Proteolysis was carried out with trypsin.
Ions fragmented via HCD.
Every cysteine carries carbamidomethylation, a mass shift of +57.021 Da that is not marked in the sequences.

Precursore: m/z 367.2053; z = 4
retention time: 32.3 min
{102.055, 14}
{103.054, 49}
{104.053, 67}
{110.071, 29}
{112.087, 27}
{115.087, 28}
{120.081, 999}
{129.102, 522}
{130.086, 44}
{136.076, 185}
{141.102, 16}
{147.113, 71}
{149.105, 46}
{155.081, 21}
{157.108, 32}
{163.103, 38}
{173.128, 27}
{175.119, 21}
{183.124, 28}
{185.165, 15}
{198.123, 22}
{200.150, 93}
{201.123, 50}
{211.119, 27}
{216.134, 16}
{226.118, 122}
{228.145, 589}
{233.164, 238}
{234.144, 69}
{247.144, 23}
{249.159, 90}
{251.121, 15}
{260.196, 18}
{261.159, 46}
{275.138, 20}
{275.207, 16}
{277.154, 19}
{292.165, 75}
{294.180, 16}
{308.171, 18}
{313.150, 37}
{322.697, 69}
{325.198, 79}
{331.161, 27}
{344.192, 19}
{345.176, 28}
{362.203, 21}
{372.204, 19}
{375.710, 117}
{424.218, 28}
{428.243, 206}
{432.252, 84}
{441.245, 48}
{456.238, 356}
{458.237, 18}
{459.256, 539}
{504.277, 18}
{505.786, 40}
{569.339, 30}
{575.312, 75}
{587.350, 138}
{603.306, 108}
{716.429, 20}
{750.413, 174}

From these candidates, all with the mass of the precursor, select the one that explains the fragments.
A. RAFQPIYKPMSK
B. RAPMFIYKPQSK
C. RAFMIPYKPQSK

Answer: B (RAPMFIYKPQSK).

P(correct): 99%
Labelled peaks:
120.081: imm F
228.145: b2
459.256: y4
129.102: y1-H2O
456.238: b4
233.164: internal FI-CO
428.243: a4
136.076: imm Y
750.413: y6
587.350: y5
226.118: internal PQ
375.710: y6++
603.306: b5
200.150: a2
249.159: internal IY-CO
432.252: y7++
325.198: b3
292.165: internal YK
575.312: a5
147.113: y1
234.144: y2
104.053: imm M
441.245: y4-H2O
261.159: internal FI
130.086: y1-NH3
505.786: y8++
163.103: b3++
313.150: internal PQS
569.339: y5-H2O
345.176: y3-NH3
211.119: b2-NH3
112.087: imm R-NH3
198.123: internal PQ-CO
362.203: y3
344.192: y3-H2O
277.154: internal IY
504.277: b8++
308.171: b3-NH3
294.180: y5++
216.134: y2-H2O